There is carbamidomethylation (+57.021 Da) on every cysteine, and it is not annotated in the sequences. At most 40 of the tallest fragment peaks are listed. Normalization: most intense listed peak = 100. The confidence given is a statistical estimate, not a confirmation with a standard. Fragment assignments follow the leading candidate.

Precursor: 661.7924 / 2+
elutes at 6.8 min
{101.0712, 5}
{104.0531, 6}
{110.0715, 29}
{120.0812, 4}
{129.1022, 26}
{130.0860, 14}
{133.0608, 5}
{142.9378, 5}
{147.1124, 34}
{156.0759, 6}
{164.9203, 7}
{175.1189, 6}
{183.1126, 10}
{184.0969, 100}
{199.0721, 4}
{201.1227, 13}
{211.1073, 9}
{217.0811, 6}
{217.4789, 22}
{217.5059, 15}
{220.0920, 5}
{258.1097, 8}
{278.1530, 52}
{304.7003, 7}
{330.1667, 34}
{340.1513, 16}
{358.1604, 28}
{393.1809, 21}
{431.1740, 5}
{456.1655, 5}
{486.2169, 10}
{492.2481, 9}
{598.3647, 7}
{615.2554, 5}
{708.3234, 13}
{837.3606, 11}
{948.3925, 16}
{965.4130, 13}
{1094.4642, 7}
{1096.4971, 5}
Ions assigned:
- imm Q, 101.0712
- imm M, 104.0531
- y1-H2O, 129.1022
- y1-NH3, 130.0860
- y1, 147.1124
- internal-ES-H2O, 199.0721
- a1, 201.1227
- internal-ES, 217.0811
- internal-EQ, 258.1097
- y2, 278.1530
- a2, 330.1667
- b2-H2O, 340.1513
- b2, 358.1604
- y3, 393.1809
- internal-SEVD, 431.1740
- b3, 486.2169
- y4, 492.2481
- b4, 615.2554
- y6, 708.3234
- y7, 837.3606
- y8-NH3, 948.3925
- y8, 965.4130
- y9, 1094.4642
Candidate: K(succ)EQESEVDMK (almost certain)
Elemental formula: C53H87N13O24S
Calculated monoisotopic mass: 1321.5708 Da
Error: -0.4 ppm
Explained intensity: 59%
Bond coverage: 8 of 9
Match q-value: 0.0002
From protein: NADH dehydrogenase [ubiquinone] iron-sulfur protein 8, mitochondrial (Ndufs8, Q8K3J1)
Protein's organism: Mus musculus
Stretches of unproven order: S5-E6

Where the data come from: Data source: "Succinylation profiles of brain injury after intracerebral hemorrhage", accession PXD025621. Sample from Mus musculus. Sample details: strain: C57BL/6; material: brain tissue; treatment: sham (saline injection); time: 3 days after surgery; extract: succinyllysine-enriched peptides. Peptides were generated by digestion with trypsin. Mass spectrometer Q Exactive HF, fragmentation HCD.